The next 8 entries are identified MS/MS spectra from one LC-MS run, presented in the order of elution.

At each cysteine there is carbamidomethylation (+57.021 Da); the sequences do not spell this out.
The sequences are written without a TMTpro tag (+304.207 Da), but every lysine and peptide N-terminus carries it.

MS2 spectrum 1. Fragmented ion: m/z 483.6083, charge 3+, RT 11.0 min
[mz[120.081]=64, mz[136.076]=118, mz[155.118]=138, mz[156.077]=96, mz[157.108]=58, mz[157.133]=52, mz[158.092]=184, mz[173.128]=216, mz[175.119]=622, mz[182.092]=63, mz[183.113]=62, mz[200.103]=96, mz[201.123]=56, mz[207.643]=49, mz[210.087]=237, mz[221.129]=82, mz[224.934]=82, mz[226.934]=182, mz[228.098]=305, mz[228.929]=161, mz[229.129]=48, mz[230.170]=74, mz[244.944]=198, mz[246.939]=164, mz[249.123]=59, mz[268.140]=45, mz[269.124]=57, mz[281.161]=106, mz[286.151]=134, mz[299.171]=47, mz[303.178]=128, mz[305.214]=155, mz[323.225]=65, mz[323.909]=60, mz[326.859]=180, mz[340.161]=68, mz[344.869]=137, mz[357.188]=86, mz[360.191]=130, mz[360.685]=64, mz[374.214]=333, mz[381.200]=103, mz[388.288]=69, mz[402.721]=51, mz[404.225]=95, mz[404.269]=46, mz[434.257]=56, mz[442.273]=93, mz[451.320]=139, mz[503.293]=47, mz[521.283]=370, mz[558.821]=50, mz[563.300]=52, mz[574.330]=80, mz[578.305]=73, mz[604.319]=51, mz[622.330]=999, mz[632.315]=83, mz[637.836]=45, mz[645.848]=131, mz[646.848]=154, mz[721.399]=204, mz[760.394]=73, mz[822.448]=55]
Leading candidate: VREGEAVASAR
Assignment confidence: highly likely, 90%
Chemical formula: C54[13C]7H106N18[15N]2O20 | Taxon: Rattus norvegicus
Matched peaks: 157.108 y1-H2O; 158.092 y1-NH3; 175.119 y1; 229.129 y2-NH3; 305.214 whole tag; 404.225 y4; 503.293 y5; 558.821 b8²⁺; 574.330 y6; 760.394 y8

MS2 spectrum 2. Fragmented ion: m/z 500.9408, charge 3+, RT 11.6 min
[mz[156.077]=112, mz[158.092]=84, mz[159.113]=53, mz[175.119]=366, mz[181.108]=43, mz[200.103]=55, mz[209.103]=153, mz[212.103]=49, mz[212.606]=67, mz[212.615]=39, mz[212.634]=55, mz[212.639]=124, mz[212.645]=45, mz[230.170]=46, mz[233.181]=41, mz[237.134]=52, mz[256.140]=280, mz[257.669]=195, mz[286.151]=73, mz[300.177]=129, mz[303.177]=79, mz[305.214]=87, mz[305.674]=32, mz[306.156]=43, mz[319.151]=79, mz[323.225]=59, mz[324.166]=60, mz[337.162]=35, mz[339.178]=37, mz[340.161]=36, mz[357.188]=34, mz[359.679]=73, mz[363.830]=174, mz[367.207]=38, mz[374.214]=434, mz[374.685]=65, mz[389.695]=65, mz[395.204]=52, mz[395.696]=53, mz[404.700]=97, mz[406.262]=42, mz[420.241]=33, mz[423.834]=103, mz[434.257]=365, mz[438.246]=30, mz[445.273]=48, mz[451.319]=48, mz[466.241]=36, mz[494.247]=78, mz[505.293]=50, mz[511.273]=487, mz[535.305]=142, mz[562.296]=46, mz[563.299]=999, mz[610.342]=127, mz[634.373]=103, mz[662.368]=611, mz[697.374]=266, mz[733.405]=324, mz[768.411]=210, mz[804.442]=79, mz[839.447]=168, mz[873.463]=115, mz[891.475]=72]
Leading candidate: EEVAASVHAQR
Assignment confidence: almost certain, 99%
Chemical formula: C57[13C]7H106N18[15N]2O21
Matched peaks: 158.092 y1-NH3; 175.119 y1; 181.108 internal HA-CO; 200.103 internal AQ; 209.103 internal HA; 237.134 internal VH; 256.140 y4²⁺; 286.151 y2-NH3; 303.177 y2; 305.214 whole tag; 305.674 y5²⁺; 306.156 internal SVH-H2O; 324.166 internal SVH; 337.162 internal HAQ; 357.188 y3-NH3; 374.214 y3; 395.204 internal ASVH; 406.262 a1; 434.257 b1; 494.247 y4-NH3; 511.273 y4; 535.305 a2; 563.299 b2; 610.342 y5; 634.373 a3; 662.368 b3; 697.374 y6; 733.405 b4; 768.411 y7; 804.442 b5; 839.447 y8; 873.463 b6-H2O; 891.475 b6

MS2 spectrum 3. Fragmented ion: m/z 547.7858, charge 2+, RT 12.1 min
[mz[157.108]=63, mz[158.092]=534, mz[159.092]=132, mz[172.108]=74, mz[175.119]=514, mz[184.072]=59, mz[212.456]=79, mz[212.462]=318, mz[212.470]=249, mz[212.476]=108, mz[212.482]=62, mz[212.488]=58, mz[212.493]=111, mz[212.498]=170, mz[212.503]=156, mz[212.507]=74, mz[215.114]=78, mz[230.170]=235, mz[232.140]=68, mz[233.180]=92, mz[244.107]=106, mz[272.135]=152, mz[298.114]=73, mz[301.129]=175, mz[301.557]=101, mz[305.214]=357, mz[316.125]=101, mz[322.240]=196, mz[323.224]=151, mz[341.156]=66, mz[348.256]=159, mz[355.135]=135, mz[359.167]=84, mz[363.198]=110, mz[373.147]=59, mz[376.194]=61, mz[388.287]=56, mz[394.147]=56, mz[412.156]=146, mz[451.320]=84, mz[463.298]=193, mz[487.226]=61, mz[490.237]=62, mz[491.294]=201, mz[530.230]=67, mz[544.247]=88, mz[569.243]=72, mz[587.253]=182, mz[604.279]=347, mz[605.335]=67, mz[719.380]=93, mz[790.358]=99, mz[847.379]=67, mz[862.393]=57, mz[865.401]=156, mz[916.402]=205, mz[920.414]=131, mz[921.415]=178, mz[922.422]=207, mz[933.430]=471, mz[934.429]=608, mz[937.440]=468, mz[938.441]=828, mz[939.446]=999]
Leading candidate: WGGGGSGGR
Assignment confidence: almost certain, 99%
Chemical formula: C40[13C]7H72N14[15N]2O14 | Taxon: Rattus norvegicus
Matched peaks: 157.108 y1-H2O; 158.092 y1-NH3; 159.092 imm. W; 175.119 y1; 215.114 y2-NH3; 232.140 y2; 272.135 y3-NH3; 305.214 whole tag; 359.167 y4-NH3; 376.194 y4; 463.298 a1; 490.237 y6; 491.294 b1; 530.230 y7-NH3; 587.253 y8-NH3; 604.279 y8; 605.335 b3; 719.380 b5

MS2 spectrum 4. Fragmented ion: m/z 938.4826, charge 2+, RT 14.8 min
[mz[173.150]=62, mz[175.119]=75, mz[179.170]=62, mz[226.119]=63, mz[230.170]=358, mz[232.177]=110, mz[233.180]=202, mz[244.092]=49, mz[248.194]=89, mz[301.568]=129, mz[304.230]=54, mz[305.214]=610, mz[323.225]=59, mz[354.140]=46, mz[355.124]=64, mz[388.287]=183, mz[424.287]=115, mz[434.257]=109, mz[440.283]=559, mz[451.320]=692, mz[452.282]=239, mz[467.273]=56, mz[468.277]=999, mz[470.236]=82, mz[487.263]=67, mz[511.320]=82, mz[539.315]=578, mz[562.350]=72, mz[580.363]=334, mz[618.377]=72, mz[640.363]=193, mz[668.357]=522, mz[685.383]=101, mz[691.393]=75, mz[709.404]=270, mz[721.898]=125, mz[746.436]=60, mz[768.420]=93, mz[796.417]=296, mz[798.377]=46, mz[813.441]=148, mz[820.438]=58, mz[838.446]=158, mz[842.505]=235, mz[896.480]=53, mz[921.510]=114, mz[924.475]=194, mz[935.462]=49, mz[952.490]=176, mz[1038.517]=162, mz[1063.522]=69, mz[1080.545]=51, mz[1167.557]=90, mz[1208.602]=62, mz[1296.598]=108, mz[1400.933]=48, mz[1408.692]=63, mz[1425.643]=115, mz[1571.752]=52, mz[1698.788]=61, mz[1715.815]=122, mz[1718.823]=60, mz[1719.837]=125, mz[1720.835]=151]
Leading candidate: YAEQQNEEEK
Assignment confidence: almost certain, 99%
Chemical formula: C68[13C]14H128N16[15N]4O29 | Taxon: Rattus norvegicus
Matched peaks: 244.092 internal NE; 305.214 whole tag; 440.283 a1; 451.320 y1; 468.277 b1; 511.320 a2; 539.315 b2; 562.350 y2-H2O; 580.363 y2; 640.363 a3; 668.357 b3; 691.393 y3-H2O; 709.404 y3; 768.420 a4; 796.417 b4; 820.438 y4-H2O; 838.446 y4; 896.480 a5; 924.475 b5; 935.462 y5-NH3; 952.490 y5; 1038.517 b6; 1063.522 y6-NH3; 1080.545 y6; 1167.557 b7; 1208.602 y7; 1296.598 b8; 1408.692 y9; 1425.643 b9

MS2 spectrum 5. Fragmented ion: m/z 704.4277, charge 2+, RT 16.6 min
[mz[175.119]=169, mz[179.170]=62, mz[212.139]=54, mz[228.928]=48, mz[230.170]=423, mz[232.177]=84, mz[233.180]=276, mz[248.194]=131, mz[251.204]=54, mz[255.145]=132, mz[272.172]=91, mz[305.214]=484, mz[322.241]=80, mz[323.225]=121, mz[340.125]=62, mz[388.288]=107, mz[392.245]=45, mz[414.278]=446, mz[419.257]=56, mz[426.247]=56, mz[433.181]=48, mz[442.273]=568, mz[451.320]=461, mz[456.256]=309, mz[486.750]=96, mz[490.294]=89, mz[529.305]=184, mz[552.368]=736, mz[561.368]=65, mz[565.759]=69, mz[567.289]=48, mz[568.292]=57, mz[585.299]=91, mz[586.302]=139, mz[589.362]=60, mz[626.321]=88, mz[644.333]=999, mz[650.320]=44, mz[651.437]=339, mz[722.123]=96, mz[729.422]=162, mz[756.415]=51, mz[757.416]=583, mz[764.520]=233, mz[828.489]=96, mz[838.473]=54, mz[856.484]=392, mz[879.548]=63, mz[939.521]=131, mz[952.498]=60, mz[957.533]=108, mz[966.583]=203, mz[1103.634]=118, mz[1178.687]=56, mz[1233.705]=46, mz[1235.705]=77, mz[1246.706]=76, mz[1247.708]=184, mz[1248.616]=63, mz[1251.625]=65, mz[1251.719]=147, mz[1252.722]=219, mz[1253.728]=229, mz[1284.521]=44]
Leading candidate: HSDLVTK
Assignment confidence: almost certain, 99%
Chemical formula: C50[13C]14H108N12[15N]4O18 | Taxon: Rattus norvegicus
Matched peaks: 305.214 whole tag; 414.278 a1; 442.273 b1; 451.320 y1; 529.305 b2; 552.368 y2; 626.321 b3-H2O; 644.333 b3; 651.437 y3; 729.422 a4; 757.416 b4; 764.520 y4; 828.489 a5; 838.473 b5-H2O; 856.484 b5; 879.548 y5; 939.521 b6-H2O; 957.533 b6; 966.583 y6

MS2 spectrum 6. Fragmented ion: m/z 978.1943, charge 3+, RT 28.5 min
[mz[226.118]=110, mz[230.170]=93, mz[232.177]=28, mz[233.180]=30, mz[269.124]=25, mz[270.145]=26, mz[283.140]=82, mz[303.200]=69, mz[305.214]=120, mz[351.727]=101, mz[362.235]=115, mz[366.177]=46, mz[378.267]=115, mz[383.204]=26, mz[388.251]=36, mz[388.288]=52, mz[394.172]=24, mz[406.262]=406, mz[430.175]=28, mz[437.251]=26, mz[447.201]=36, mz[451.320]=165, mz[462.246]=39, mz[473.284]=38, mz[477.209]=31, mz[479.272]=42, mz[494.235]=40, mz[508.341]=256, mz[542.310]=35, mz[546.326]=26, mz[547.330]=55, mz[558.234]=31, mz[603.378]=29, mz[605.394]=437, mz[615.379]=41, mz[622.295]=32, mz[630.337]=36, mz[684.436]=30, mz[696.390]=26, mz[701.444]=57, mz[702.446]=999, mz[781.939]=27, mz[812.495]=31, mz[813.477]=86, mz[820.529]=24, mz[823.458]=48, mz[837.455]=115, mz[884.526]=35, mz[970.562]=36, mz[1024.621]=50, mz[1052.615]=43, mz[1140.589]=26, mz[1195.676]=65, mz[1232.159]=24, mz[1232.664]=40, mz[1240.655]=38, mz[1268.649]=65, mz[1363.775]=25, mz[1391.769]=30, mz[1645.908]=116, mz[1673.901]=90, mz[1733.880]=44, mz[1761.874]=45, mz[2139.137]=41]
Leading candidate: TPPQRPAPQGGPGQPQGM(ox)QPPGK
Assignment confidence: highly likely, 90%
Chemical formula: C115[13C]14H208N34[15N]4O37S | Taxon: Rattus norvegicus
Matched peaks: 226.118 internal PQ; 269.124 internal GGPG; 283.140 internal PQG; 303.200 y3²⁺; 305.214 whole tag; 351.727 y4²⁺; 378.267 a1; 406.262 b1; 430.175 internal PQGM(ox); 451.320 y1; 479.272 internal PPQR; 494.235 internal PQGGPG; 508.341 y2; 558.234 internal PQGM(ox)Q; 605.394 y3; 630.337 y9²⁺; 684.436 y4-H2O; 696.390 b11²⁺; 702.446 y4; 813.477 y5-NH3; 837.455 b14²⁺; 884.526 b5; 970.562 y7-CH4SO; 1024.621 a7; 1052.615 b7; 1195.676 y9-CH4SO; 1363.775 a11; 1391.769 b11; 1645.908 a14; 1673.901 b14

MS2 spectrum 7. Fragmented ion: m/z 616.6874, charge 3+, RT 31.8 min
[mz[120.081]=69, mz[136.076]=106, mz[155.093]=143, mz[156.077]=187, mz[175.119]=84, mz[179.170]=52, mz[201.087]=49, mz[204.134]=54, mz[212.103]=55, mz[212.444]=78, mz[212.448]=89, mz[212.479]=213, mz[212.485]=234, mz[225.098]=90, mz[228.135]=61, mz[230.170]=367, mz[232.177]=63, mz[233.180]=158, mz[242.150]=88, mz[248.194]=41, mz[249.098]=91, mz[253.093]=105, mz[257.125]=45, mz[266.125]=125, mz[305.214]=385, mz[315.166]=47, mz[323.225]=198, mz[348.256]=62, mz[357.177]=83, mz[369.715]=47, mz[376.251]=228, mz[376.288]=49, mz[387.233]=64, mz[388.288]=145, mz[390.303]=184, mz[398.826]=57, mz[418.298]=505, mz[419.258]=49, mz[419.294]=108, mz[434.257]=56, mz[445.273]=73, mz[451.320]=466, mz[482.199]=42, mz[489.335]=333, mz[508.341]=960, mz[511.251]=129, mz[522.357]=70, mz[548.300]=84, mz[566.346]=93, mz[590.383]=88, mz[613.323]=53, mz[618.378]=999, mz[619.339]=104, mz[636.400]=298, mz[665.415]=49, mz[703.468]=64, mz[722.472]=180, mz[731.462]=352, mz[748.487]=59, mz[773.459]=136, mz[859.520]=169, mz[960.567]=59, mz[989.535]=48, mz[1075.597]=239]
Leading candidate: LAELQTDHQGK
Assignment confidence: almost certain, 99%
Chemical formula: C68[13C]14H136N18[15N]4O25 | Taxon: Rattus norvegicus
Matched peaks: 201.087 internal AE; 225.098 internal DH-CO; 242.150 internal LQ; 253.093 internal DH; 266.125 internal HQ; 305.214 whole tag; 387.233 y4²⁺; 390.303 a1; 418.298 b1; 451.320 y1; 482.199 internal QTDH; 489.335 b2; 508.341 y2; 590.383 a3; 618.378 b3; 636.400 y3; 703.468 a4; 731.462 b4; 773.459 y4; 859.520 b5; 960.567 b6; 989.535 y6; 1075.597 b7

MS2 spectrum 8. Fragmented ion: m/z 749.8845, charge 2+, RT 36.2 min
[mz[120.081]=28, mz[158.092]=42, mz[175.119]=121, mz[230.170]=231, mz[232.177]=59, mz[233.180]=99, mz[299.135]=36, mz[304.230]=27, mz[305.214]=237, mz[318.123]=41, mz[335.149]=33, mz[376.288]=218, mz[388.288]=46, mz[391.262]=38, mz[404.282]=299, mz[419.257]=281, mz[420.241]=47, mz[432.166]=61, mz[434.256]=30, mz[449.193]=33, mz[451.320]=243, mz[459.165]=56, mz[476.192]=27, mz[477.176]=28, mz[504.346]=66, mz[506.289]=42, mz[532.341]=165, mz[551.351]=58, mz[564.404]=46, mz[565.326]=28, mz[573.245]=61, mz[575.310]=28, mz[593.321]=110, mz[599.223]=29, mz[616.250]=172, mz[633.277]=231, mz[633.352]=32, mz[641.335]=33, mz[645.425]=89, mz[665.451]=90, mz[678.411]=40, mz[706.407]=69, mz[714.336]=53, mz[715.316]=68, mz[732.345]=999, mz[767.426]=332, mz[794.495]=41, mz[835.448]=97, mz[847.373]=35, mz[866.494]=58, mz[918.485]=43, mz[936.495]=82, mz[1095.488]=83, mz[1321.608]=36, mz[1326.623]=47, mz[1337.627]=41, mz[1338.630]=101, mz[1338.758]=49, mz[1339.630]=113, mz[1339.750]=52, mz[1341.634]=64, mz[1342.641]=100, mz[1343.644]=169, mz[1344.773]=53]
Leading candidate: VFTDVPSNCR
Assignment confidence: almost certain, 99%
Chemical formula: C58[13C]7H104N16[15N]2O20S | Taxon: Rattus norvegicus
Matched peaks: 120.081 imm. F; 158.092 y1-NH3; 175.119 y1; 299.135 internal PSN; 305.214 whole tag; 318.123 y2-NH3; 335.149 y2; 376.288 a1; 404.282 b1; 432.166 y3-NH3; 449.193 y3; 459.165 internal PSNC; 551.351 b2; 616.250 y5-NH3; 633.277 y5; 714.336 y6-H2O; 715.316 y6-NH3; 732.345 y6; 767.426 b4; 847.373 y7; 866.494 b5; 1095.488 y9

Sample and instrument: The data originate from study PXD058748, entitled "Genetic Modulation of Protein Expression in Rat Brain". The origin of the sample is Rattus norvegicus. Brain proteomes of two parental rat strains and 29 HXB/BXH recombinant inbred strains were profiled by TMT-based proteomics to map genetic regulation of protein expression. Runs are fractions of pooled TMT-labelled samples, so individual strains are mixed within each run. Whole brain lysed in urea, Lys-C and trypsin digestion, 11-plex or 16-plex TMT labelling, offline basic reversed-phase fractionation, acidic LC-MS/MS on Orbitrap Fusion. Conditions of this sample: material: whole brain. Protease: trypsin. Measured on Orbitrap Fusion (HCD).